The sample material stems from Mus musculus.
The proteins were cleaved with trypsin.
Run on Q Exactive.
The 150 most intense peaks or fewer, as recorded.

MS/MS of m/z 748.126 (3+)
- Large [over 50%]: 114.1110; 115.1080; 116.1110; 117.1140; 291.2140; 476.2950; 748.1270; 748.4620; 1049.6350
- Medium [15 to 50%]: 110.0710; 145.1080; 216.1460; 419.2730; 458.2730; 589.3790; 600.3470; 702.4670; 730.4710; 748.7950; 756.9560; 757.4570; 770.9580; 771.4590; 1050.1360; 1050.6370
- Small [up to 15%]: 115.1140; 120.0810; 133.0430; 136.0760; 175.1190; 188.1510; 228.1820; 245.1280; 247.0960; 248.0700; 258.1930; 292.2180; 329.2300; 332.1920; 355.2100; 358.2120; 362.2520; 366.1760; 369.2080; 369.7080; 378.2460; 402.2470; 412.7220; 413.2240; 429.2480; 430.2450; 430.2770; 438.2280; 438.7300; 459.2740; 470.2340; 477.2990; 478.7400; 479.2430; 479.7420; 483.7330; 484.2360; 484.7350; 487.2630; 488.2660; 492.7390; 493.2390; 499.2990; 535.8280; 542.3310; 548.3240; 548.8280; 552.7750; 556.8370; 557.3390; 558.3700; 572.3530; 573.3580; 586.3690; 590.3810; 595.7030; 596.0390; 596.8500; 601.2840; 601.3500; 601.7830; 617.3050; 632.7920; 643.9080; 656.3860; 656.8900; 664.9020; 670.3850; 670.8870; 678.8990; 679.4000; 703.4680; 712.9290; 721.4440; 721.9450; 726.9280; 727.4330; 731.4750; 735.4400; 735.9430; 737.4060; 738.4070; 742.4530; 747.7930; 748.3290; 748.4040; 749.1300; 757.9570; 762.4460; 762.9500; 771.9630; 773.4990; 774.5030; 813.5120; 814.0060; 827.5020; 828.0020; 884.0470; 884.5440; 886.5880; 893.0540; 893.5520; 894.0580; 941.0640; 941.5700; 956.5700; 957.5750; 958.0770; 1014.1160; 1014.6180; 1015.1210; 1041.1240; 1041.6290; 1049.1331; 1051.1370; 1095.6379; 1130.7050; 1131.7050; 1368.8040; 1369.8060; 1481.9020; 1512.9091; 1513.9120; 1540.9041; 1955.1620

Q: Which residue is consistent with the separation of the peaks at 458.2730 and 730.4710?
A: The spacing comes out at 272.1980. That corresponds to lysine (K) with an iTRAQ 4-plex tag, residue mass 272.1970.

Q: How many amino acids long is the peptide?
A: Peptide length = 17 residues.

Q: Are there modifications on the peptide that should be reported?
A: Yes, it bears an iTRAQ 4-plex tag on the N-terminus, an iTRAQ 4-plex tag on K4 and an iTRAQ 4-plex tag on K17.

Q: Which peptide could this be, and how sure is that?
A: (itraq4)-ALEK(itraq4)PERPFLAILGGAK(itraq4)
Confidence: firm

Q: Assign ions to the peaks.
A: reporter (116.1110); reporter (117.1140); parent+++ (748.1270); reporter (115.1080); parent+++ M+1 (748.4620); reporter (114.1110); y4 (476.2950); y1 (291.2140); y5 (589.3790); parent+++ M+2 (748.7950); cleaved tag (145.1080); y13++ (756.9560); b11++ (770.9580); b11++ M+1 (771.4590); y13++ M+1 (757.4570); b1 (216.1460); b4 (730.4710); y6 (702.4670); y3 (419.2730); b3 (458.2730); y7 (773.4990); y14++ (893.0540); b9-NH3++ (670.3850); y16++ M+1 (1014.6180); y14++ M+1 (893.5520); b12++ (827.5020); y2 (362.2520); b7-NH3++ (548.3240); b12++ M+1 (828.0020); a1 (188.1510); b10++ (735.4400); y10 (1130.7050); y5 M+1 (590.3810); y4 M+1 (477.2990); y15++ (957.5750); y14-NH3++ (884.5440); b2 (329.2300); y16++ (1014.1160); b7++ (556.8370); y13 (1512.9091); b10++ M+1 (735.9430); b9-NH3++ M+1 (670.8870); y13++ M+2 (757.9570); imm. F (120.0810); parent+++ M+3 (749.1300); b11++ M+2 (771.9630); b9++ (678.8990); y11++ (643.9080); y3-NH3 (402.2470); y5-NH3 (572.3530); internal PFLA (429.2480); y15++ M+1 (958.0770); y10 M+1 (1131.7050); y14++ M+2 (894.0580); y1 M+1 (292.2180); internal PFL (358.2120); b15++ M+1 (941.5700); b10-NH3++ (726.9280); b11-NH3++ (762.4460); y7 M+1 (774.5030); internal PFLAI (542.3310); y13 M+1 (1513.9120); b13++ (884.0470); reporter (115.1140); y8 (886.5880); y14+++ M+1 (596.0390); y6 M+1 (703.4680); parent-NH3+++ (742.4530); y16++ M+2 (1015.1210); internal PF (245.1280); b8-NH3++ (596.8500); b4 M+1 (731.4750); b11-NH3++ M+1 (762.9500); y5-NH3 M+1 (573.3580); b7++ M+1 (557.3390); b9++ M+1 (679.4000); a3 (430.2770); b15++ (941.0640); y14+++ (595.7030); b6 (956.5700); b7-NH3 (1095.6379); b3 M+1 (459.2740); b11 (1540.9041); b7-NH3++ M+1 (548.8280); internal EK(itraq4)P (499.2990); b10-NH3++ M+1 (727.4330)